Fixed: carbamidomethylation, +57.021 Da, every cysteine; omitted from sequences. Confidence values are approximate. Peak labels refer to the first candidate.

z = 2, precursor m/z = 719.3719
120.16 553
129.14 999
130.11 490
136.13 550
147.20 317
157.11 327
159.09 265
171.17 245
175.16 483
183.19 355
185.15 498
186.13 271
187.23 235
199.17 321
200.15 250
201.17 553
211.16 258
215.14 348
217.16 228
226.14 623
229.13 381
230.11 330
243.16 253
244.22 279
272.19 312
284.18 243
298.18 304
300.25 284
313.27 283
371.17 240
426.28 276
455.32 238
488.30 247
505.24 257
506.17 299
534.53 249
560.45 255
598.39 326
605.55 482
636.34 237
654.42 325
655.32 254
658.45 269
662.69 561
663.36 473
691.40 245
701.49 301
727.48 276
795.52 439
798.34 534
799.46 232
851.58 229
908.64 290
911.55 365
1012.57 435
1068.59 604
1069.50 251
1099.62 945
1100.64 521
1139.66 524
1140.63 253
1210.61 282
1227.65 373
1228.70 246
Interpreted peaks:
y(1) 175.16
y(2) 272.19
y(4) 598.39
y(5) 727.48
y(6) 798.34
y(7) 911.55
y(8) 1012.57
y(9) 1099.62
y(10) 1227.65
b(2) 211.16
b(4) 426.28
y(1)-H2O 157.11
y(10)-NH3 1210.61
a(2) 183.19
immonium Y 136.13
y(6) isotope 799.46
y(9) isotope 1100.64
y(10) isotope 1228.70
Possible identities:
- IPQSTLAEYYPR [0.99]
Modifications: none; Chemical formula: C66H100N16O20; Monoisotopic mass: 1436.7300 Da; Precursor error: -0.5 ppm; Bond coverage: 9 of 11; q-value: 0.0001; Protein: Vacuolar proton pump subunit B (A0A913X813); Position in protein: 501-512; Observed mass: 1436.729 Da

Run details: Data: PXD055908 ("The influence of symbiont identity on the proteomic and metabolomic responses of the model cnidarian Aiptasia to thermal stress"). In terms of species, the sample is from Exaiptasia diaphana. Recorded for this sample: material: host tissue fraction (symbionts removed). The sample was digested using trypsin. MS instrument: Orbitrap Fusion Lumos | fragmentation: HCD. Fragment tolerance: 0.5 m/z.